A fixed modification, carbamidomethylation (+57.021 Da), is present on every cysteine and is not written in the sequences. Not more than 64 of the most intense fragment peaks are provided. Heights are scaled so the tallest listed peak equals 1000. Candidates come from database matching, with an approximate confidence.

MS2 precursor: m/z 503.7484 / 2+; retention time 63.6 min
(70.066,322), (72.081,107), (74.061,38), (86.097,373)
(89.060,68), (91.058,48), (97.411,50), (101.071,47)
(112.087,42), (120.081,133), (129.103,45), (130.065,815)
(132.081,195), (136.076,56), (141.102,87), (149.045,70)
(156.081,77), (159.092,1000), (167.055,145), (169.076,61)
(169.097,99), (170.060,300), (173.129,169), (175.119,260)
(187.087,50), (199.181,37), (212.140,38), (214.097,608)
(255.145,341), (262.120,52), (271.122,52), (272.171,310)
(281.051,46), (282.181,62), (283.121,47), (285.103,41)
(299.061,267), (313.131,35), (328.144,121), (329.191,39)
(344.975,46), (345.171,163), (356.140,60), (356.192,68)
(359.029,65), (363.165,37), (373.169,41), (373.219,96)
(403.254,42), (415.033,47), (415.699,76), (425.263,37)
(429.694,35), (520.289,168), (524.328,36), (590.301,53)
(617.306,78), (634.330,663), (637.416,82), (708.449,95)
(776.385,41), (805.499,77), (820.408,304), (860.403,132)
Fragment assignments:
y1: 175.119
y2: 272.171
y3: 373.219
y4: 520.289
y5: 634.330
y6: 820.408
b2: 373.169
y2-NH3: 255.145
y3-NH3: 356.192
y5-NH3: 617.306
a2: 345.171
int(NF): 262.120
int(NFT): 363.165
immonium P: 70.066
immonium T: 74.061
immonium R-NH3: 112.087
immonium F: 120.081
immonium W: 159.092
Candidate: WWNFTPR
P(correct): 99%
Elemental formula: C50H63N13O10
Mass error: +0.2 ppm
Share of listed intensity explained: 44%
Bonds covered: 6 of 6
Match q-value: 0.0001
Stretches of unproven order: none

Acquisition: The digestion used trypsin. Measured on Q Exactive (HCD).